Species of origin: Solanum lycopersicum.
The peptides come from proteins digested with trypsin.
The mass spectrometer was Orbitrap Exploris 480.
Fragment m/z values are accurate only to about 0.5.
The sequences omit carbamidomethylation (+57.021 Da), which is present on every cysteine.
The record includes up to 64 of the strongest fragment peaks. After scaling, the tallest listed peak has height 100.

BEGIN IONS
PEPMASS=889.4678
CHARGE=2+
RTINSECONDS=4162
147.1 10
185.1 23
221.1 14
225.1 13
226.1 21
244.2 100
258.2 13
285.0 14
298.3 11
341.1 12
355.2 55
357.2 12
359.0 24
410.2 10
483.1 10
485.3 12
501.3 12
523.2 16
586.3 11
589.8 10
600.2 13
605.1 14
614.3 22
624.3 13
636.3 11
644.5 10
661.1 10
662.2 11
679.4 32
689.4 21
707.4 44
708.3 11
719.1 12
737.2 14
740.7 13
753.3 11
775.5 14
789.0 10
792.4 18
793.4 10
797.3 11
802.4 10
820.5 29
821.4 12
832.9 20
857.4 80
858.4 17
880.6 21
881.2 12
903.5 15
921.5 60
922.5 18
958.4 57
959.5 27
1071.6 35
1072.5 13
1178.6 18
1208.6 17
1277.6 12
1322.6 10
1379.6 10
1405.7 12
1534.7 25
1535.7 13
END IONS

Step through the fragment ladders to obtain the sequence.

A neutral mass of 1776.921 Da follows from the precursor at m/z 889.4678 with charge 2+.

Reading the y ions from the C-terminus, with water plus a proton (19.018) as the start:
y1 147.1: +128.1 = K/Q
y2 244.2: +97.1 = P
y4 501.3: +257.1 = perhaps A + W, or C(+57.02) + P, or E + K/Q, or R + T (order unknown)
y5 600.2: +98.9 = V
y7 857.4: +257.2 = perhaps A + W, or C(+57.02) + P, or E + K/Q, or R + T (order unknown)
y8 958.4: +101.0 = T
y9 1071.6: +113.2 = L/I
y10 1208.6: +137.0 = H
y11 1322.6: +114.0 = N
y12 1379.6: +57.0 = G
Remaining mass between the last y ion and MH+: 398.3 = a gap, not read here

b series, read from the N-terminus, beginning at a proton (1.007):
b2 185.1: +184.1 = perhaps A + L/I, or P + S (order unknown)
b3 298.3: +113.2 = L/I
b? 707.4: +409.1 = a gap, not read here
b? 820.5: +113.1 = L/I
b? 921.5: +101.0 = T
b? 1178.6: +257.1 = perhaps A + W, or C(+57.02) + P, or E + K/Q, or R + T (order unknown)
b? 1277.6: +99.0 = V
b? 1405.7: +128.1 = K/Q
b? 1534.7: +129.0 = E
Beyond the last b ion, up to the whole peptide (MH+, less water): 225.2 = perhaps K/Q + P (order unknown)

Between the cleavages of b 298.3 and y 1379.6, by the precursor mass: 101.0 = T

Combined: <gap 184.1>LTGNHLT<gap 257.1>V(K/Q)EP(K/Q). These steps give only the mass of each gap. Leu and Ile weigh the same, so both are written L.

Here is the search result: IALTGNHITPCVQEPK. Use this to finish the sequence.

- IA: calculated 184.121, observed 184.1
- PC(+57.02): calculated 257.083, observed 257.1
Whole peptide: calculated 1776.919 Da, measured 1776.921.

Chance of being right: 99%
Peaks accounted for: 147.1 y1, 244.2 y2, 501.3 y4, 600.2 y5, 857.4 y7, 958.4 y8, 1071.6 y9, 1208.6 y10, 1322.6 y11, 1379.6 y12, 832.9 y15^2, 185.1 b2, 298.3 b3, 707.4 b7, 820.5 b8, 921.5 b9, 1178.6 b11, 589.8 b11^2, 1277.6 b12, 1405.7 b13, 1534.7 b14, 226.1 y2-H2O, 355.2 y3-H2O, 689.4 b7-H2O, 802.4 b8-H2O, 903.5 b9-H2O, 679.4 a7, 880.6 parent-H2O^2, 708.3 b7 13C, 821.4 b8 13C, 858.4 y7 13C, 922.5 b9 13C, 959.5 y8 13C, 1072.5 y9 13C, 1535.7 b14 13C